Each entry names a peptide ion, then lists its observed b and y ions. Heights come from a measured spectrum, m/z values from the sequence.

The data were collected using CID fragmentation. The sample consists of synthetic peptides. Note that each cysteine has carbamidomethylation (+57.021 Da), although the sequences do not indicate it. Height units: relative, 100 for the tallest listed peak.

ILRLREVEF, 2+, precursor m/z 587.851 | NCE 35
227.175;5 = b2,
326.734;11 = b5 2+,
383.277;16 = b3,
391.256;45 = b6 2+,
440.790;16 = b7 2+,
474.767;8 = y7 2+,
496.361;16 = b4,
505.311;100 = b8 2+,
531.309;5 = y8 2+,
652.462;3 = b5,
679.341;8 = y5,
792.425;18 = y6

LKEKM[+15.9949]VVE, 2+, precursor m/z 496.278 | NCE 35
148.060;5 = y1,
242.186;8 = b2,
247.129;7 = y2,
346.197;3 = y3,
371.229;6 = b3,
373.217;8 = b6 2+,
422.752;100 = b7 2+,
439.736;10 = y7 2+,
621.328;6 = y5,
646.359;3 = b5,
745.428;15 = b6,
750.370;27 = y6,
844.496;22 = b7

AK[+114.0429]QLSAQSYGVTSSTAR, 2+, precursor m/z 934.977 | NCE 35
314.182;8 = b2,
347.204;4 = y3,
434.236;13 = y4,
442.241;19 = b3,
521.268;24 = y5,
555.325;26 = b4,
578.783;4 = y11 2+,
614.302;2 = y12 2+,
622.315;94 = y6,
624.323;6 = b11 2+,
642.357;25 = b5,
713.394;30 = b6,
714.360;6 = y14 2+,
721.384;17 = y7,
761.878;1 = b14 2+,
778.405;99 = y8,
812.402;1 = b15 2+,
841.453;43 = b7,
847.921;2 = b16 2+,
899.458;8 = y16 2+,
941.469;35 = y9,
1028.501;90 = y10,
1091.548;38 = b9,
1148.569;8 = b10,
1156.559;75 = y11,
1227.596;66 = y12,
1247.638;54 = b11,
1314.628;100 = y13,
1348.686;16 = b12,
1427.713;43 = y14,
1435.718;10 = b13,
1522.750;4 = b14,
1555.771;45 = y15,
1623.797;3 = b15,
1694.834;7 = b16

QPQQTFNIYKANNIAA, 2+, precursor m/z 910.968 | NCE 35
354.177;11 = b3,
388.219;11 = y4,
502.262;17 = y5,
573.299;17 = y6,
583.283;11 = b5,
670.354;6 = y12 2+,
701.394;61 = y7,
717.362;11 = b12 2+,
730.352;22 = b6,
774.384;28 = b13 2+,
798.412;33 = y14 2+,
830.926;61 = b14 2+,
844.395;56 = b7,
846.939;44 = y15 2+,
864.457;100 = y8,
866.444;44 = b15 2+,
957.479;33 = b8,
977.541;28 = y9,
1091.584;39 = y10,
1120.542;50 = b9,
1238.653;33 = y11,
1248.637;17 = b10,
1319.674;11 = b11,
1339.700;17 = y12,
1433.717;11 = b12,
1467.759;6 = y13,
1595.818;6 = y14

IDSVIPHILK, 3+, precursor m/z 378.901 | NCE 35
147.113;2 = y1,
187.144;9 = y3 2+,
229.118;41 = b2,
255.674;5 = y4 2+,
260.197;2 = y2,
304.200;9 = y5 2+,
316.150;2 = b3,
360.742;31 = y6 2+,
373.281;37 = y3,
410.276;7 = y7 2+,
415.219;8 = b4,
453.792;100 = y8 2+,
494.795;2 = b9 2+,
510.340;6 = y4,
511.306;98 = y9 2+,
528.303;1 = b5,
607.393;51 = y5,
720.477;17 = y6,
819.545;1 = y7,
875.499;1 = b8

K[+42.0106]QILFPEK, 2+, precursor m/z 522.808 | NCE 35
260.642;4 = y4 2+,
263.173;7 = b4 2+,
276.155;7 = y2,
299.171;29 = b2,
317.184;4 = y5 2+,
336.708;4 = b5 2+,
373.208;100 = y3,
373.726;18 = y6 2+,
385.234;2 = b6 2+,
412.255;40 = b3,
437.755;4 = y7 2+,
449.755;3 = b7 2+,
633.361;35 = y5,
672.408;53 = b5,
746.445;51 = y6,
769.461;10 = b6,
874.503;4 = y7,
898.503;18 = b7

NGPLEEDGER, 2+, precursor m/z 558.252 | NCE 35
175.119;3 = y1,
269.124;3 = b3,
304.162;1 = y2,
361.183;6 = y3,
382.208;7 = b4,
424.193;2 = y7 2+,
472.720;100 = y8 2+,
476.210;14 = y4,
501.230;23 = y9 2+,
511.251;7 = b5,
605.253;30 = y5,
640.294;2 = b6,
734.295;22 = y6,
755.321;4 = b7,
847.379;4 = y7,
941.385;1 = b9,
944.432;7 = y8

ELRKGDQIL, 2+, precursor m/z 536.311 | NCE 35
243.134;2 = b2,
245.186;3 = y2,
350.193;6 = b6 2+,
373.245;3 = y3,
399.235;4 = b3,
414.222;5 = b7 2+,
415.248;6 = y7 2+,
470.764;22 = b8 2+,
471.790;36 = y8 2+,
527.330;100 = b4,
545.293;1 = y5,
584.352;2 = b5,
673.388;3 = y6,
699.378;17 = b6,
827.437;7 = b7,
829.489;2 = y7

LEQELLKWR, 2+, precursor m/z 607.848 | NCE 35
175.119;4 = y1,
243.134;19 = b2,
358.234;1 = y5 2+,
361.198;61 = y2,
371.193;14 = b3,
422.756;3 = y6 2+,
486.785;100 = y7 2+,
489.293;64 = y3,
500.235;17 = b4,
551.306;49 = y8 2+,
602.377;50 = y4,
613.319;10 = b5,
715.461;53 = y5,
726.403;20 = b6,
844.504;47 = y6,
854.498;3 = b7,
972.562;51 = y7,
1040.578;14 = b8,
1101.605;3 = y8